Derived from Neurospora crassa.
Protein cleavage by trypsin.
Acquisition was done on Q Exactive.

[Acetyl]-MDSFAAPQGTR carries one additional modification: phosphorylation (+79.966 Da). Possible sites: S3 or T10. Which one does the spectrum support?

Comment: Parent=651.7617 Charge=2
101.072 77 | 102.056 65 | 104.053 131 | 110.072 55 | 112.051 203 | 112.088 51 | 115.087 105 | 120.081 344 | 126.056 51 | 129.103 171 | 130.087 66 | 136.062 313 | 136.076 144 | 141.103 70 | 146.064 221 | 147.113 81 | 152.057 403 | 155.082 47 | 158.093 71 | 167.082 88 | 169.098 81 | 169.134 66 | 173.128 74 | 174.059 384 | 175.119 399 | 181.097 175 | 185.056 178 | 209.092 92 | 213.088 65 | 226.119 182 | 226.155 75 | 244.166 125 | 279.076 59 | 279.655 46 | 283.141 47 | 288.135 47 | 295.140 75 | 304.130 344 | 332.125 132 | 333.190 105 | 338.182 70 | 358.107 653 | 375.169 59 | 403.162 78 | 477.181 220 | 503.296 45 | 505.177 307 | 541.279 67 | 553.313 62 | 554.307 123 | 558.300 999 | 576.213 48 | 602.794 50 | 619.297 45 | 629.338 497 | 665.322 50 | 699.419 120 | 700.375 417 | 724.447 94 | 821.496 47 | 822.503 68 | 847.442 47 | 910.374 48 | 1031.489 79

S3 fits y5 at 558.300, y6 at 629.338 and y7 at 700.375; the alternative, T10, fails to. Site assignment: S3 ([Acetyl]-MDS[Phospho]FAAPQGTR).

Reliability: 99%
Peaks accounted for:
immonium Q 101.072
immonium M 104.053
immonium R-NH3 112.088
immonium F 120.081
int. AP-CO 141.103
a1 146.064
y1-NH3 158.093
int. AP 169.098
b1 174.059
y1 175.119
int. PQ 226.119
y5++ 279.655
int. PQG 283.141
y3 333.190
b3-H3PO4 358.107
b4-H3PO4 505.177
y5-NH3 541.279
y5 558.300
b5-H3PO4 576.213
y6 629.338
y7 700.375
y8 847.442
y10-H3PO4 1031.489